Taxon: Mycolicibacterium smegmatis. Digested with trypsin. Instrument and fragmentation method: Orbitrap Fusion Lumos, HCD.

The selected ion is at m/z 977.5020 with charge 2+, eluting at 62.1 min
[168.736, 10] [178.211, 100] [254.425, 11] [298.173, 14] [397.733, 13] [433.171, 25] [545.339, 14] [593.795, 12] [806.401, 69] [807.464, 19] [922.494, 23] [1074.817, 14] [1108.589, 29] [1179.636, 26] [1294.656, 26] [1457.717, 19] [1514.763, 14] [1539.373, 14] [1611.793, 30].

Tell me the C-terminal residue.
R (arginine).

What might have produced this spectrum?
ALGTPGYDASVDYVVSALR - 99%

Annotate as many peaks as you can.
433.171 PGYD internal, 545.339 y5, 806.401 y15^2+, 807.464 y7, 922.494 y8, 1108.589 y10, 1179.636 y11, 1294.656 y12, 1457.717 y13, 1611.793 y15

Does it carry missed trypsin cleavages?
None were missed.

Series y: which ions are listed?
y5, y7, y8, y10, y11, y12, y13 and y15.

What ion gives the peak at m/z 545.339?
The ion y5 accounts for m/z 545.339: the last 5 residues (VSALR), charge 1+.